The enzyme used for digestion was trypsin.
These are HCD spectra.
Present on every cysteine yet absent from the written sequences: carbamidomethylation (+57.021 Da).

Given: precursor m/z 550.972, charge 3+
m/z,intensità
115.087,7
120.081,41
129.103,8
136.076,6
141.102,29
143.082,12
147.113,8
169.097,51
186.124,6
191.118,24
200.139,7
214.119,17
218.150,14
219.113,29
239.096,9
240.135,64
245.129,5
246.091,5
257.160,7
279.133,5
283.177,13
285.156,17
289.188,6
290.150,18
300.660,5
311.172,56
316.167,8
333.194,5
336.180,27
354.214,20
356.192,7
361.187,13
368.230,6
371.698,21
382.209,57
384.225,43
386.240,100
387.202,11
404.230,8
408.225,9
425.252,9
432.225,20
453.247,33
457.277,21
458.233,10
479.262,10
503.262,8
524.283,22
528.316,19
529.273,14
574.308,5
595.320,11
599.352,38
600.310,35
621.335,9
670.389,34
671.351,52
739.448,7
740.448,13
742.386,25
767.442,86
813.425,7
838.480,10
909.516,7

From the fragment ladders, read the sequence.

Precursor: m/z 550.972; charge: 3+; neutral mass: 1649.894 Da.

y series, C-terminal residue first, counted from water plus a proton (19.018):
y1 147.113: +128.095 = K
y2 218.150: +71.037 = A
y3 289.188: +71.038 = A
y4 386.240: +97.052 = P
y5 457.277: +71.037 = A
y6 528.316: +71.039 = A
y7 599.352: +71.036 = A
y8 670.389: +71.037 = A
y9 767.442: +97.053 = P
y10 838.480: +71.038 = A
y11 909.516: +71.036 = A
The last y ion falls 741.39 short of MH+, which corresponds to residues not identified by this step

We read the b series from the N-terminus, starting from a proton (1.007):
b2 219.113: +218.106 = possibly A + F
b3 290.150: +71.037 = A
b4 361.187: +71.037 = A
b5 432.225: +71.038 = A
b6 529.273: +97.048 = P
b7 600.310: +71.037 = A
b8 671.351: +71.041 = A
b9 742.386: +71.035 = A
b10 813.425: +71.039 = A

The steps fix <gap 218.106>AAAPAAAAAPAAAAPAAK, where a mass stands for residues that they leave open.

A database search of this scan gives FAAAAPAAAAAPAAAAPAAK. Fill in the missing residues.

- FA: calculated 218.106, observed 218.106
Its calculated mass is 1649.889 Da, and the precursor gives 1649.894.

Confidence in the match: 0.99
Ions assigned: 115.09 internal AA-CO, 120.08 imm(F), 129.10 y1-H2O+, 141.10 internal AP-CO, 143.08 internal AA, 147.11 y1+, 169.10 internal AP, 191.12 a2+, 200.14 y2-H2O+, 214.12 internal AAA, 218.15 y2+, 219.11 b2+, 240.14 internal AAP, 285.16 internal AAAA, 289.19 y3+, 290.15 b3+, 311.17 internal AAAP, 333.19 a4+, 361.19 b4+, 368.23 y4-H2O+, 382.21 internal PAAAA, 384.23 y9++, 386.24 y4+, 404.23 a5+, 432.23 b5+, 453.25 internal PAAAAA, 457.28 y5+, 479.26 internal PAAAAP, 528.32 y6+, 529.27 b6+, 599.35 y7+, 600.31 b7+, 670.39 y8+, 671.35 b8+, 742.39 b9+, 767.44 y9+, 813.43 b10+, 838.48 y10+, 909.52 y11+